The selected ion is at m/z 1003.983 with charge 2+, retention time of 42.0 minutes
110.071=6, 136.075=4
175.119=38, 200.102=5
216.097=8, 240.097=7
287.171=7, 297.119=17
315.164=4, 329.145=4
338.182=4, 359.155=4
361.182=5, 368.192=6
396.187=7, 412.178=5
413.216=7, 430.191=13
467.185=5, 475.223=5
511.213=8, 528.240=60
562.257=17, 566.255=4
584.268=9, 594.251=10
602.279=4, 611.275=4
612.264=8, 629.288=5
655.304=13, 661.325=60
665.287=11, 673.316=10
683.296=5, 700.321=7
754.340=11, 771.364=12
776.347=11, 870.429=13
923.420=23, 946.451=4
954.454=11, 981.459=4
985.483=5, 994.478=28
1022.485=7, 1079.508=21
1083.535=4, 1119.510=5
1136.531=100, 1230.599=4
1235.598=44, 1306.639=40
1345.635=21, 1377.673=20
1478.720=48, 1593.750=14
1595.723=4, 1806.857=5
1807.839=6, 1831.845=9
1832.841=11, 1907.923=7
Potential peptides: {"[Acetyl]-GTGGVDTAAVGGVFDVSNADR": 0.90}
Elemental formula: C83H131N25O33
Theoretical neutral mass: 2005.9341 Da
Share of listed intensity explained: 64%
Cleavages seen: 17 of 20
From protein: Creatine kinase B-type (CKB, P12277)
Organism: Homo sapiens
Measured neutral mass: 2005.951 Da
Residues whose order the peaks leave open: G3-V5, A19-D20
Peak annotations: 175.119 = y(1); 216.097 = internal TGG; 240.097 = b(3)-H2O; 297.119 = b(4)-H2O; 315.164 = internal TGGV; 329.145 = internal GGVD; 359.155 = internal DTAA; 361.182 = y(3); 396.187 = b(5)-H2O; 475.223 = y(4); 511.213 = b(6)-H2O; 562.257 = y(5); 612.264 = b(7)-H2O; 661.325 = y(6); 683.296 = b(8)-H2O; 754.340 = b(9)-H2O; 776.347 = y(7); 923.420 = y(8); 954.454 = y(20)++; 1022.485 = y(9); 1079.508 = y(10); 1119.510 = y(11)-NH3; 1136.531 = y(11); 1235.598 = y(12); 1306.639 = y(13); 1377.673 = y(14); 1478.720 = y(15); 1593.750 = y(16); 1806.857 = y(19); 1832.841 = b(20)

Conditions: Biological source: Homo sapiens. Enzyme used for proteolysis: trypsin. Dissociation method: HCD.